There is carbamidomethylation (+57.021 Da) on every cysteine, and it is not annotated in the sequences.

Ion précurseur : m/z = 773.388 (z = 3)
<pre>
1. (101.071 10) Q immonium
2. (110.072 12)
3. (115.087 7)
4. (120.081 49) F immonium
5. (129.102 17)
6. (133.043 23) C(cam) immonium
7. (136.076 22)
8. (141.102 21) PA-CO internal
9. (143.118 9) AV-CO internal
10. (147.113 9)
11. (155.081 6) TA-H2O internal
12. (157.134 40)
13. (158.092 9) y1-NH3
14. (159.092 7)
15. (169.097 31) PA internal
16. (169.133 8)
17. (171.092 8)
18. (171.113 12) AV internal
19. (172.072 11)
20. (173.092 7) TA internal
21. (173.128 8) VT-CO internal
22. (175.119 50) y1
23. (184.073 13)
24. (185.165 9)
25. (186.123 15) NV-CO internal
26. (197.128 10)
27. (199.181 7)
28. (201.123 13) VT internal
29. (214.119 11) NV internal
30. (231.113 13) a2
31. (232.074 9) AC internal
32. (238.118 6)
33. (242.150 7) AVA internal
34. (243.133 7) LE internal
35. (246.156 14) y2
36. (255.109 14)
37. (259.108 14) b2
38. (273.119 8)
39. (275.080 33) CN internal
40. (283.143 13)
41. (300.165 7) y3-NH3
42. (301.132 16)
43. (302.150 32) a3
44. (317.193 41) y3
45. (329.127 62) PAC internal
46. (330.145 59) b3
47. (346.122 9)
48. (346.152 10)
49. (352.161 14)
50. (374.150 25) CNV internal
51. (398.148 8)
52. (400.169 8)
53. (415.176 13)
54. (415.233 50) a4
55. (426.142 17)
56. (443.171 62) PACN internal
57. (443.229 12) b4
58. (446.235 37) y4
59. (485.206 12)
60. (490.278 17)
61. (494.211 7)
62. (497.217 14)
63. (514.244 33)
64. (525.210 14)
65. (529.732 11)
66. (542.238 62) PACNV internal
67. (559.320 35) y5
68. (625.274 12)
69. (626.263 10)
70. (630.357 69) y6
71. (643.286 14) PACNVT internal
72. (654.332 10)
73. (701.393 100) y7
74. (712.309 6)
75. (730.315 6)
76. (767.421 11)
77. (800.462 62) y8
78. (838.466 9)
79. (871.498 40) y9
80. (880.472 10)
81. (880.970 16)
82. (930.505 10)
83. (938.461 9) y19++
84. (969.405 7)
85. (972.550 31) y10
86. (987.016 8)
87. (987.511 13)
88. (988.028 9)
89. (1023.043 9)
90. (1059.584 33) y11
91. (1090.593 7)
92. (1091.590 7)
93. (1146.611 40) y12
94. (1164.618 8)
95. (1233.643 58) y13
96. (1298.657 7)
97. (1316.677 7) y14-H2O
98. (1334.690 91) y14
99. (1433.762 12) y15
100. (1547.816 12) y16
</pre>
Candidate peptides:
#1 [-17.0265]-QFAIPACNVTSSSTAVAALEAAR (confidence 0.99)
Modifications: cyclisation to pyroglutamate on the N-terminus; Formula: C99H160N28O34S; Cleavages seen: 19 of 22; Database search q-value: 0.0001; From protein: Fructose-bisphosphate aldolase (fba, P53444); Location: 30-52; Observed mass: 2317.142 Da

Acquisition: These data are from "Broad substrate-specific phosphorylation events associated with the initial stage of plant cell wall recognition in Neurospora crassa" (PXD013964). organism=Neurospora crassa. Sample conditions: strain: FGSC 2489; genotype: wild type; medium: Vogel's salts, pre-grown on 2% sucrose; treatment: glucomannodextrins; dose: 2 mM; time: 2 minute. Proteolysis: trypsin. The mass spectrometer used for acquisition was Q Exactive.